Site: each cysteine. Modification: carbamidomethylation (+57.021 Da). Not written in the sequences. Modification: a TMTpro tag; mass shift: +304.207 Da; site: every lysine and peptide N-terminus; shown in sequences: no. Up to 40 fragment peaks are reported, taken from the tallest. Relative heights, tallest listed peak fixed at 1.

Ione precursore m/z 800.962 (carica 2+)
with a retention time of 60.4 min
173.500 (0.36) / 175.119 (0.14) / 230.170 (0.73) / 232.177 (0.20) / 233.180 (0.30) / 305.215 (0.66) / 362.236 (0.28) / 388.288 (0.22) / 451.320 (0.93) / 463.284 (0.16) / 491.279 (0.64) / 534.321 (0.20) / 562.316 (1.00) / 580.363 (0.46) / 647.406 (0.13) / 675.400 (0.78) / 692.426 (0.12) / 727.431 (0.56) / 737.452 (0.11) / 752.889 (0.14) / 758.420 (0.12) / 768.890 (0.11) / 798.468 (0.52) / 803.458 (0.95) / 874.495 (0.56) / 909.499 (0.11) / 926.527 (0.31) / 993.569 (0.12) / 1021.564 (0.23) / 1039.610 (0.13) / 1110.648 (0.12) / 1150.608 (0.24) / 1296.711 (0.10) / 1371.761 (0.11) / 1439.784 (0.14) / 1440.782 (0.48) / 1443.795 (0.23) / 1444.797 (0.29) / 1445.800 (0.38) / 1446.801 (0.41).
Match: GEALQAFEK
Assignment confidence: very strong, 99%
Elemental formula: C60[13C]14H119N13[15N]4O21
Order not fixed by the main ion series: none
Ion assignments:
mz,ion
562.32,b3+
803.46,b5+
451.32,y1+
675.40,b4+
305.22,whole tag
491.28,b2+
727.43,y3+
874.50,b6+
798.47,y4+
580.36,y2+
926.53,y5+
362.24,b1+
1150.61,b8+
1021.56,b7+
534.32,a3+
463.28,a2+
1039.61,y6+
647.41,a4+
1110.65,y7+
993.57,a7+
909.50,y5-NH3+

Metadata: Source organism: Rattus norvegicus. Experimental condition: material: whole brain. Proteins were proteolysed with trypsin. Peptides were fragmented with HCD and the spectra were recorded on Orbitrap Fusion.